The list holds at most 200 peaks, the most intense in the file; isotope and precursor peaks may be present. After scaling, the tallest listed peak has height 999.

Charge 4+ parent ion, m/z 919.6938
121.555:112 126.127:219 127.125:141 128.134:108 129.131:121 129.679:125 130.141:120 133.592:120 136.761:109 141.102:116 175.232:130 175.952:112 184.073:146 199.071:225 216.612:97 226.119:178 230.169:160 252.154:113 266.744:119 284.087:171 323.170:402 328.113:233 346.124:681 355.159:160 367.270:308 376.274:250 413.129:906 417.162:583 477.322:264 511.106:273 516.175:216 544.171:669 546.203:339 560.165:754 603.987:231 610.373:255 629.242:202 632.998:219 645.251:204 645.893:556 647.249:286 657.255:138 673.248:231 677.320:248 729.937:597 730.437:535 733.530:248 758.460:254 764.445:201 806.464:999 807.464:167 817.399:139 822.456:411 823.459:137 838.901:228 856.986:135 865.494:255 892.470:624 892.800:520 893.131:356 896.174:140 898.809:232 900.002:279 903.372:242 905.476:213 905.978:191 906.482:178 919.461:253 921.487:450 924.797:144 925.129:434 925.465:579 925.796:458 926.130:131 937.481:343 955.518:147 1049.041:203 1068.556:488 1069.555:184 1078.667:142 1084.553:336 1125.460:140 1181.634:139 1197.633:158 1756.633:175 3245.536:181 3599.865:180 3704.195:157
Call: [Acetyl]-SSEAETQQPPQPAADAESPSS[Phospho]PAAAATAGDK[TMT6plex]K[TMT6plex]
Posterior probability: 75%
Lower-ranked matches: [Acetyl]-SSEAETQQPPQPAADAES[Phospho]PSSPAAAATAGDK[TMT6plex]K[TMT6plex] (prob. 10%)
Too few site-determining ions to place the modification firmly.
Protein: Y-box-binding protein 1 (ybx1, B5DE31)
Interpreted peaks (top candidate):
m/z 376.274: y1
m/z 733.530: y2
m/z 367.270: y2^2+
m/z 610.373: y8^2+
m/z 645.893: y9^2+
m/z 729.937: y11^2+
m/z 905.476: y14^2+
m/z 603.987: y14^3+
m/z 632.998: y15^3+
m/z 1049.041: y17^2+
m/z 925.129: y24^3+
m/z 346.124: b3
m/z 417.162: b4
m/z 546.203: b5
m/z 647.249: b6
m/z 903.372: b8
m/z 764.445: y12-H3PO4^2+
m/z 900.002: y15-H3PO4^2+
m/z 199.071: b2-H2O
m/z 328.113: b3-H2O
m/z 629.242: b6-H2O
m/z 323.170: int QPP
m/z 355.159: int PAAD
m/z 230.169: whole tag
m/z 126.127: reporter ion
m/z 127.125: reporter ion
m/z 128.134: reporter ion
m/z 129.131: reporter ion
m/z 130.141: reporter ion
m/z 730.437: y11^2+ M+1
m/z 905.978: y14^2+ M+1
m/z 906.482: y14^2+ M+2
m/z 925.465: y24^3+ M+1
m/z 925.796: y24^3+ M+2
m/z 926.130: y24^3+ M+3

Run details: The analysed material came from Danio rerio. The study asks how loss of the fatty acid elongase elovl6 rewires lipid and glucose metabolism in zebrafish liver. Livers of wild-type and elovl6 knockout fish (three fish pooled per sample, three samples per genotype) were analysed by transcriptomics, TMT proteomics and TMT phosphoproteomics. These runs are high-pH fractions of one TMT-labelled, phosphopeptide-enriched pool holding both genotypes. Liver lysis in 8 M urea, trypsin digestion, TMT labelling and pooling, high-pH reverse-phase fractionation into 6 fractions, IMAC phosphopeptide enrichment; nanoLC (EASY-nLC 1000) Q Exactive Plus DDA, HCD. Recorded for this sample: material: liver; extract: IMAC phosphopeptide enrichment; tmt mix: wild type and elovl6 knockout livers. Digest: trypsin. These are HCD spectra acquired on Q Exactive Plus.